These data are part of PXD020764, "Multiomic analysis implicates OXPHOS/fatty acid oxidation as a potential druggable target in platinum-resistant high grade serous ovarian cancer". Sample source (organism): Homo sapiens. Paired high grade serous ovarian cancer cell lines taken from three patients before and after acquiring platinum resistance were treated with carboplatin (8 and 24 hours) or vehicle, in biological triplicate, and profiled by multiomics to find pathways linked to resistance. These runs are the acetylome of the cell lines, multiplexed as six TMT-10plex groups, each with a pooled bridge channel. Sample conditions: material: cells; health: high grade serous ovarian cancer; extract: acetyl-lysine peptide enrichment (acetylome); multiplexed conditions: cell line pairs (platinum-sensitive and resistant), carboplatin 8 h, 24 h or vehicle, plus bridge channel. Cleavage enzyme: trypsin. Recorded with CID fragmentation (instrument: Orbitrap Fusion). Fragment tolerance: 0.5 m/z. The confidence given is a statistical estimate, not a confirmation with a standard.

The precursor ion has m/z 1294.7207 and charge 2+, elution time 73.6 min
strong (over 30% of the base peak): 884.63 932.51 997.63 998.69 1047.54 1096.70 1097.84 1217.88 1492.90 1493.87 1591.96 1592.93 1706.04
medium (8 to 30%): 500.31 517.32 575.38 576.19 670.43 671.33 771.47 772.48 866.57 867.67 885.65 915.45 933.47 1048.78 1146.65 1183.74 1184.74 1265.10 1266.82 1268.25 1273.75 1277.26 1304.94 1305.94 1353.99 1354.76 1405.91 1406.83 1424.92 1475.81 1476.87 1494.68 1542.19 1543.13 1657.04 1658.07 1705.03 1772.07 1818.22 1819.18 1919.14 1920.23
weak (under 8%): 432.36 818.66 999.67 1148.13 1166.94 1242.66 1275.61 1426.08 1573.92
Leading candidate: [+229.1629]-AAQK[+42.0106]TLLVSTSAVDNNEAQK[+229.1629] (almost certain, 99%)
Mods: a TMT 6/10/11-plex tag on the N-terminus, acetylation on K4 and a TMT 6/10/11-plex tag on K20 | Formula: C105[13C]8H192N28[15N]2O38 | Error: +1.8 ppm | Explained intensity: 73% | Bonds covered: 12 of 19 | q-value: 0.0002 | Organism: Homo sapiens | Measured neutral mass: 2587.427 Da
Matched peaks: 500.31 is b3 | 575.38 is y3 | 670.43 is b4 | 771.47 is b5 | 772.48 is b5 13C | 818.66 is y5 | 866.57 is b6-H2O | 867.67 is b6-NH3 | 884.63 is b6 | 885.65 is b6 13C | 915.45 is y6-NH3 | 932.51 is y6 | 933.47 is y6 13C | 997.63 is b7 | 998.69 is b7 13C | 1047.54 is y7 | 1096.70 is b8 | 1097.84 is b8 13C | 1146.65 is y8 | 1183.74 is b9 | 1266.82 is b10-H2O | 1405.91 is y11 | 1406.83 is y11 13C | 1424.92 is b12-H2O | 1426.08 is b12-H2O 13C | 1475.81 is y12-NH3 | 1476.87 is y12-NH3 13C | 1492.90 is y12 | 1493.87 is y12 13C | 1573.92 is y13-H2O | 1591.96 is y13 | 1592.93 is y13 13C | 1657.04 is b14 | 1658.07 is b14 13C | 1705.03 is y14 | 1919.14 is y16